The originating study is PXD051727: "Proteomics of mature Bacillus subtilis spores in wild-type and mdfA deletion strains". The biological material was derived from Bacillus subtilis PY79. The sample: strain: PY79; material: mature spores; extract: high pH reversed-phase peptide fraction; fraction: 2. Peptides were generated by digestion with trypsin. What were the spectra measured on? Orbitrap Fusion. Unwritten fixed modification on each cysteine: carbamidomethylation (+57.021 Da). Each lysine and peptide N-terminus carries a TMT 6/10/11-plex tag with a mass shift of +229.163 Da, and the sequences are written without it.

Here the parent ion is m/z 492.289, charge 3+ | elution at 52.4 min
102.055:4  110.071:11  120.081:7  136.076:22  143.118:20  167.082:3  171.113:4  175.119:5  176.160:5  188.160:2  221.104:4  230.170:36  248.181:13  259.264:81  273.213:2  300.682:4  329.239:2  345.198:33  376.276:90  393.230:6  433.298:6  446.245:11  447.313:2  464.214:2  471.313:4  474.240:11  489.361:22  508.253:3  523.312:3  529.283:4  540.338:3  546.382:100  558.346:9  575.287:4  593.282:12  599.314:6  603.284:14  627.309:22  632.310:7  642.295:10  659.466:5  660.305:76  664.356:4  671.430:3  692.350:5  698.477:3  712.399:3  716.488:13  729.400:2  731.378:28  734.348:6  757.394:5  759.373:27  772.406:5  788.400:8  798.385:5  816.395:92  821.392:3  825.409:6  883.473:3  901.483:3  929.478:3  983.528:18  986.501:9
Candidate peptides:
  N[Deamidated]EEGVGIGIK - 99%
Modified residues: deamidation on N1 | Theoretical neutral mass: 1473.8445 Da | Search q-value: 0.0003 | Taxon: Bacillus subtilis | Observed mass: 1473.845 Da
Peaks accounted for:
376.276: y1
489.361: y2
546.382: y3
659.466: y4
716.488: y5
345.198: b1
474.240: b2
603.284: b3
660.305: b4
759.373: b5
816.395: b6
929.478: b7
986.501: b8
642.295: b4-H2O
798.385: b6-H2O
446.245: a2
575.287: a3
632.310: a4
731.378: a5
788.400: a6
901.483: a7
143.118: internal-GI-CO
171.113: internal-GI
102.055: imm. E
230.170: whole tag